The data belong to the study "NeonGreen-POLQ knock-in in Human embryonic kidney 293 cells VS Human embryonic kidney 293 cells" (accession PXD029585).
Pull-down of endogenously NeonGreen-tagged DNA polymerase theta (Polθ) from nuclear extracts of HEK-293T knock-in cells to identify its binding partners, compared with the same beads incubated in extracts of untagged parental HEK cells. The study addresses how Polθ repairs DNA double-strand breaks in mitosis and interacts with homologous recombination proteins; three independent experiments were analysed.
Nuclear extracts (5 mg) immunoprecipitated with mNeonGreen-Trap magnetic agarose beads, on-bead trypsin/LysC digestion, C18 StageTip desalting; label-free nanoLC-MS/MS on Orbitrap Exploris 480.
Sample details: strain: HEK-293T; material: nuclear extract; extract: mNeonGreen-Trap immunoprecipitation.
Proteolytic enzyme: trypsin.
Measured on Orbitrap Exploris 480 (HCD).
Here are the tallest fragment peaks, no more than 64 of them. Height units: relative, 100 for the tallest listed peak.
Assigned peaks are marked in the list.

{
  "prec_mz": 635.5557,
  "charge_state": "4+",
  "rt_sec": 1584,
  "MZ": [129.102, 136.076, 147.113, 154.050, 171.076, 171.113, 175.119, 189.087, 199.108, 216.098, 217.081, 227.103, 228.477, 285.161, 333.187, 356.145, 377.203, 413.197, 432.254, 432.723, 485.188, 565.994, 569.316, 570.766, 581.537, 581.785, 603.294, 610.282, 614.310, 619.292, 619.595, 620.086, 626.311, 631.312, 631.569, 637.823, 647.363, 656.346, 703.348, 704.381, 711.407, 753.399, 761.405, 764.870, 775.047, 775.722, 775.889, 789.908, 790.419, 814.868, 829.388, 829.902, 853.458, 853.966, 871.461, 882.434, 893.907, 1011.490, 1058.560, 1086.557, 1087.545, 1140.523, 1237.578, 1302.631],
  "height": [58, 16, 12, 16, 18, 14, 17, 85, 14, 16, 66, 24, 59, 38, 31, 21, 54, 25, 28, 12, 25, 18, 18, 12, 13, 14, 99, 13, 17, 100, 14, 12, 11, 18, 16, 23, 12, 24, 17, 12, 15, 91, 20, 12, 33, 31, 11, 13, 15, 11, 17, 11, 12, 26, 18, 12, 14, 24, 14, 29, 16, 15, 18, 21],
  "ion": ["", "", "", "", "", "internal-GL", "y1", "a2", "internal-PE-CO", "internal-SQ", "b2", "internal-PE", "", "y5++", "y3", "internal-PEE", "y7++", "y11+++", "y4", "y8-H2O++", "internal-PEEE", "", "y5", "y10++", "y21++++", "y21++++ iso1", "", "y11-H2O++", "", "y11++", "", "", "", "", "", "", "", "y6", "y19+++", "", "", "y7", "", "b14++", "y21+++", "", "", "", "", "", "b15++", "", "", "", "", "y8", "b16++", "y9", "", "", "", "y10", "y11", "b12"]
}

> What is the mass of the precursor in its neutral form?
Neutral mass = 4 × (m/z − 1.00728) = 2538.194 Da.

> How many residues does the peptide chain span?
Its length is 23 residues.

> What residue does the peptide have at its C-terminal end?
Arginine [R].

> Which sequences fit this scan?
* SESQASRKEEGLPEEEPSHVTGR (99%)